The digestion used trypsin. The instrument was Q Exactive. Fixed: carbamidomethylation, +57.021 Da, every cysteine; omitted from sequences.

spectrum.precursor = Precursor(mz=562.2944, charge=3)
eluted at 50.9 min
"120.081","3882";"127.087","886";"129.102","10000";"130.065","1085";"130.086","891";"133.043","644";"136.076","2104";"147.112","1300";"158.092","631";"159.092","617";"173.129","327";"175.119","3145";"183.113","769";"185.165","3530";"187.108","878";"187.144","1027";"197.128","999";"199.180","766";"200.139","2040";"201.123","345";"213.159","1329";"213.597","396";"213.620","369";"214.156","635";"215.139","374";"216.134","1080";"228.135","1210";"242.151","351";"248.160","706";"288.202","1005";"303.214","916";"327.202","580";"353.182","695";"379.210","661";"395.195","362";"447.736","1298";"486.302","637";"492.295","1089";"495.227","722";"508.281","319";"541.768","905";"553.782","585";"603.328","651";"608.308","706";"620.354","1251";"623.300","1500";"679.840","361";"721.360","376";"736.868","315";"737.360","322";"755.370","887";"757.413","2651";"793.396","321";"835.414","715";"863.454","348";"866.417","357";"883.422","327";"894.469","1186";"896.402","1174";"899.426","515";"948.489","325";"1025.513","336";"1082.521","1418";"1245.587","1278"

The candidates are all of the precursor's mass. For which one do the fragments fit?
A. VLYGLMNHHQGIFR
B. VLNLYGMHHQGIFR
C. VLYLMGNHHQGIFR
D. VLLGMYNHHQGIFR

(B)
b and y ions matched in the spectrum: 10 for A, 17 for B, 10 for C and 10 for D.

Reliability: confident, 99%
Explained peaks: [(120.081, "imm(F)"), (136.076, "imm(Y)"), (158.092, "y1-NH3"), (175.119, "y1"), (185.165, "a2"), (200.139, "internal LN-CO"), (213.159, "b2"), (228.135, "internal LN"), (327.202, "b3"), (379.210, "y6^2+"), (447.736, "y7^2+"), (492.295, "y4"), (541.768, "y9^2+"), (603.328, "y5-NH3"), (620.354, "y5"), (623.300, "y10^2+"), (679.840, "y11^2+"), (736.868, "y12^2+"), (757.413, "y6"), (793.396, "y13^2+"), (894.469, "y7"), (1025.513, "y8"), (1082.521, "y9"), (1245.587, "y10")]